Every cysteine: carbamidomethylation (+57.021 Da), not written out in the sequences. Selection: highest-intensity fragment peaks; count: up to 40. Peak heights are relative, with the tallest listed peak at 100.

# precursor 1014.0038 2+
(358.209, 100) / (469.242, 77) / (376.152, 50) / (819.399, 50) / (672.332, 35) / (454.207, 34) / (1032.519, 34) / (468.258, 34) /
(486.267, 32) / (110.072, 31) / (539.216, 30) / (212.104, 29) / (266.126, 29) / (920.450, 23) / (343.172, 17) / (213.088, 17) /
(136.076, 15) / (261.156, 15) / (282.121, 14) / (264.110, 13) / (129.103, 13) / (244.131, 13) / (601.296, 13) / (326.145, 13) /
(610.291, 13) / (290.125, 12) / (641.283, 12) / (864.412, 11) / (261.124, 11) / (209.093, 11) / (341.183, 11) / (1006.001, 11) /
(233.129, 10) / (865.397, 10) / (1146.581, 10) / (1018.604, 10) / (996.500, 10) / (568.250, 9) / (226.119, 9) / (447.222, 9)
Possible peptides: {"STHQNNSLLNVFADQPNK": "almost certain"}
Calculated monoisotopic mass: 2025.9868 Da
Precursor error: +3.1 ppm
Cleavages seen: 10 of 17
Observed mass: 2025.993 Da
Fragment assignments: y3 = 358.209 | y4-NH3 = 469.242 | y7 = 819.399 | y6 = 672.332 | b4 = 454.207 | y9 = 1032.519 | y4-H2O = 468.258 | y4 = 486.267 | Imm-H = 110.072 | internal-PN = 212.104 | internal-HQ = 266.126 | y2 = 261.156 | y1-H2O = 129.103 | y2-NH3 = 244.131 | y5 = 601.296 | b3 = 326.145 | y3-NH3 = 341.183 | b5 = 568.250 | internal-QP = 226.119

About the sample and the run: organism=Homo sapiens. Fragmentation method: HCD.